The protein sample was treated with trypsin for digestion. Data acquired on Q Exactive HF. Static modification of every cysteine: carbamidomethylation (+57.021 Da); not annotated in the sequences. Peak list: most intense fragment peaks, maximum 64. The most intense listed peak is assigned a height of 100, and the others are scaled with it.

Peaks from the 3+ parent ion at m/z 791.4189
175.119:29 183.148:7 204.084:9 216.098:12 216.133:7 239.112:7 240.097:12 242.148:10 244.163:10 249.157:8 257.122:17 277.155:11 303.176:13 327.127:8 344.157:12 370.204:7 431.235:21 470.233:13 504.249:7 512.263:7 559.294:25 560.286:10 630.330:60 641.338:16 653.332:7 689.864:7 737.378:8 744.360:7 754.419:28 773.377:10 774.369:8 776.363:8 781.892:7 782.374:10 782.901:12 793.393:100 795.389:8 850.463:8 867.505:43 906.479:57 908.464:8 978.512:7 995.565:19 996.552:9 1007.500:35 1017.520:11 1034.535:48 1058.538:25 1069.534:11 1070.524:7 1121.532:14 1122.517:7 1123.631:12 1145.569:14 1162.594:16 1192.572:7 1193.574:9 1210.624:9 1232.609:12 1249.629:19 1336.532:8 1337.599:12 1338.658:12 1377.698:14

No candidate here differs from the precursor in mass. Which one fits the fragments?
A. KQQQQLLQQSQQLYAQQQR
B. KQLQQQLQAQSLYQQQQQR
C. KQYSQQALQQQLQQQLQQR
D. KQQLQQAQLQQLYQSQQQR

Option A, KQQQQLLQQSQQLYAQQQR. Matched b and y ions: 16 for A, 10 for B, 4 for C and 6 for D.

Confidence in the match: confident
Explained peaks: y6 (793.39), y5 (630.33), y7 (906.48), y8 (1034.54), b7 (867.51), y1 (175.12), b6 (754.42), y4 (559.29), y17++ (1058.54), y3 (431.24), b8 (995.57), y10 (1249.63), internal-QQ (257.12), b5 (641.34), y9 (1162.59), y11 (1377.70), y9-NH3 (1145.57), y2 (303.18), internal-QQS (344.16), internal-QS (216.10), y10-NH3 (1232.61), internal-LY (277.16), internal-QL (242.15), internal-LY-CO (249.16), y6-NH3 (776.36)